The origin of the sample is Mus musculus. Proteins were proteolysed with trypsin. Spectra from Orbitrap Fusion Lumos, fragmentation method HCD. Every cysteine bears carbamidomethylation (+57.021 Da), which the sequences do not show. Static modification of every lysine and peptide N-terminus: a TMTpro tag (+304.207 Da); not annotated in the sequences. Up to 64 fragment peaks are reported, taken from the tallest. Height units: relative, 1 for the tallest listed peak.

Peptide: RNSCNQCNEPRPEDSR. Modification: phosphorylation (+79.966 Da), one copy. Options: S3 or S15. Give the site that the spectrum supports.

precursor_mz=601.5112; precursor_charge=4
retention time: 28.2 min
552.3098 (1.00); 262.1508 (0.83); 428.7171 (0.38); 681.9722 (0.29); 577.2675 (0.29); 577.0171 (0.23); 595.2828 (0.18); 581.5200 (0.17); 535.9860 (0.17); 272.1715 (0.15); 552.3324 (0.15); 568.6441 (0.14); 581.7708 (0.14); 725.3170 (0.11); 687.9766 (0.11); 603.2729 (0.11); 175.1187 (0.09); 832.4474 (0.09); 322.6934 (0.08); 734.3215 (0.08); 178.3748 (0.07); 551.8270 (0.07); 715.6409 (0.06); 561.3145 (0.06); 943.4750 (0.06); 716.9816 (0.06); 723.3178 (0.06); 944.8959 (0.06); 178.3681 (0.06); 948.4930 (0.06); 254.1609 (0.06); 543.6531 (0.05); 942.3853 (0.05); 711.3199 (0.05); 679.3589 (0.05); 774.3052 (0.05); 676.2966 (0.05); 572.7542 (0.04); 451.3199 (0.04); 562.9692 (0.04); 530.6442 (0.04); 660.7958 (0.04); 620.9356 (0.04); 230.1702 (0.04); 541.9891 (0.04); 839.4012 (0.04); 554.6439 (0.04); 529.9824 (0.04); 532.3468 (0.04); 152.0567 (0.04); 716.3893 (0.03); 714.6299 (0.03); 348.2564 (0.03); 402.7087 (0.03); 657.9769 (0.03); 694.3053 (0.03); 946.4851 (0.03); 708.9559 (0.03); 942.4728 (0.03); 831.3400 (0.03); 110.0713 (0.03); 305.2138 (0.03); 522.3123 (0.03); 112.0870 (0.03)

The peptide is RNS[+79.9663]CNQCNEPRPEDSR; the site is S3. Supporting ion data: y2 at 262.1508, y7²⁺ at 428.7171 and y5 at 603.2729. Fit: S3, not S15.

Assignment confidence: near certain
Assigned peaks:
112.0870: immonium R-NH3
175.1187: y1
262.1508: y2
305.2138: intact tag
322.6934: b3-H3PO4²⁺
402.7087: b4-H3PO4²⁺
428.7171: y7²⁺
577.0171: p-H3PO4⁴⁺
577.2675: p-H3PO4⁴⁺ isotope
595.2828: int PRPED
603.2729: y5
660.7958: b8-H3PO4²⁺
694.3053: y11²⁺
714.6299: b14³⁺
774.3052: b9²⁺
831.3400: y13²⁺
839.4012: y7-NH3